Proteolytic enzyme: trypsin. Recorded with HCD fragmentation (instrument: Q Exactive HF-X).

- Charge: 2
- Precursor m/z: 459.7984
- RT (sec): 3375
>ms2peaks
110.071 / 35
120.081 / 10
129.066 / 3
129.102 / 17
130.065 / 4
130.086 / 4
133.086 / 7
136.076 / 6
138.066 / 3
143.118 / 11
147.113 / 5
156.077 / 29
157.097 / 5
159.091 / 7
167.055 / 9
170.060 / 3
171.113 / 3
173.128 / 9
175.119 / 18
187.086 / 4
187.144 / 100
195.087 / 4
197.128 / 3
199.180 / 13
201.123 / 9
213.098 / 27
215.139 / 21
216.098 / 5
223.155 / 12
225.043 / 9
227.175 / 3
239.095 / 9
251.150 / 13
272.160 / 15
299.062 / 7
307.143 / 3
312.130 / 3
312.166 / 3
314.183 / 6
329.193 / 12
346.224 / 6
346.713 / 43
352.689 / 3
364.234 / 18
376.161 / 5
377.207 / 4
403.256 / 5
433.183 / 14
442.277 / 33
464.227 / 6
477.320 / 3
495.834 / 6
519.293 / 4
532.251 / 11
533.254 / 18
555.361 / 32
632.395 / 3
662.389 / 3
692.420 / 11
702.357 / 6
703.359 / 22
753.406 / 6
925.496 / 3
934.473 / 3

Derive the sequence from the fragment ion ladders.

The precursor at m/z 459.7984, charge 2+, has a neutral mass of 917.582 Da.

y series, reading in from the C-terminus, initial value water plus a proton (19.018):
y1 175.119: +156.101 = R
y3 329.193: +154.074 = possibly G + P
y4 442.277: +113.084 = L/I
y5 555.361: +113.084 = L/I
y6 692.420: +137.059 = H
Mass difference, last y ion to MH+: 226.17 = a mass that would fit L/I + L/I

b series | from N-terminus | start H+ (1.007):
b2 227.175: +226.168 = a mass that would fit L/I + L/I
b3 364.234: +137.059 = H
b4 477.320: +113.086 = L/I

Together the steps give <gap 226.168>HLL<gap 154.074>R, with each open stretch written as its mass. L = Leu or Ile.

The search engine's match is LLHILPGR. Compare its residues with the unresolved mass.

LL accounts for the 226.168 gap (calc. 226.168).
PG accounts for the 154.074 gap (calc. 154.074).
Peptide mass: 917.581 Da (calculated).

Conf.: 99%
Peak annotations: immonium H (110.07); y1 (175.12); a2 (199.18); b2 (227.18); y3-NH3 (312.17); y3 (329.19); b3-H2O (346.22); y6^2 (346.71); b3 (364.23); y7^2 (403.26); y4 (442.28); b4 (477.32); y5 (555.36); y6 (692.42)